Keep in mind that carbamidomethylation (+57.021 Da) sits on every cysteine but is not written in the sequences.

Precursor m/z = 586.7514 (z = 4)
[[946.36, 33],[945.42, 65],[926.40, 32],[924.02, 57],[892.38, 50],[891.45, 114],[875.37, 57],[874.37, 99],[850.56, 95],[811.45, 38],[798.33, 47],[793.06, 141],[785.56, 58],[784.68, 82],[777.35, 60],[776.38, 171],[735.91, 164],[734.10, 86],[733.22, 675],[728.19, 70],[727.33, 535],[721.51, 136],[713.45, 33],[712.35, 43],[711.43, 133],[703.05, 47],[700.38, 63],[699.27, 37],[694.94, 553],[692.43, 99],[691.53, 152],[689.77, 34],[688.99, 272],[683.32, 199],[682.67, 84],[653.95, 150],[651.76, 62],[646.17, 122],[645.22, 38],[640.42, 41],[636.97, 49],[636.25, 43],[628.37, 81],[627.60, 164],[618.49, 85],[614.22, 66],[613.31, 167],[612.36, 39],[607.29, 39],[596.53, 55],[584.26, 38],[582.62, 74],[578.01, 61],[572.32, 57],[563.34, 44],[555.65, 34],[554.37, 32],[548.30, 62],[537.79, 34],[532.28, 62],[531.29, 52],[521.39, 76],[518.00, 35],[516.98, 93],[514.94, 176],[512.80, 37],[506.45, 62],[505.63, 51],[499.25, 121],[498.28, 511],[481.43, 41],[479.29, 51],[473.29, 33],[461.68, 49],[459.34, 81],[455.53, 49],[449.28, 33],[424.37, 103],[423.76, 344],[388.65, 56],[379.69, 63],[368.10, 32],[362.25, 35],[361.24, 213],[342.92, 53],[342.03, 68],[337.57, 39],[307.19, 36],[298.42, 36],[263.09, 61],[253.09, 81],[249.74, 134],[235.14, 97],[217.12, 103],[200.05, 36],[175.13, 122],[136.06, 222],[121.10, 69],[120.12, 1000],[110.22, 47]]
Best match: FDERYYAQQDHDYN(+0.98)HWR, probability 98%
Mods: deamidation on N14
Mass error: +1.5 ppm
Bonds covered: 14 of 16
From protein: DUF2171 domain-containing protein (N4G62_07690, A0ABU5LPN5)
Position in protein: 222-238
Neutral mass: 2342.976 Da
Identified fragments: [(175.13, "y1"), (361.24, "y2"), (498.28, "y3"), (249.74, "y3(2+)"), (613.31, "y4"), (776.38, "y5"), (891.45, "y6"), (514.94, "y7(2+)"), (636.25, "y9(2+)"), (700.38, "y10(2+)"), (735.91, "y11(2+)"), (694.94, "y15(3+)"), (733.22, "y16(3+)"), (263.09, "b2"), (548.30, "b4"), (711.43, "b5"), (874.37, "b6"), (945.42, "b7"), (727.33, "b11(2+)"), (531.29, "b4-17"), (235.14, "a2"), (683.32, "a5"), (120.12, "immonium F"), (136.06, "immonium Y"), (362.25, "y2 13C"), (499.25, "y3 13C"), (614.22, "y4 13C"), (712.35, "b5 13C"), (777.35, "y5 13C"), (875.37, "b6 13C"), (892.38, "y6 13C"), (946.36, "b7 13C")]

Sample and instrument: Organisms in this study: Rhizobium sp. Leaf68 and Sphingomonas sp. Leaf257. The proteins had been digested by trypsin. Setup: Orbitrap Fusion, HCD. Low-resolution MS/MS; allow 0.5 m/z on fragment masses.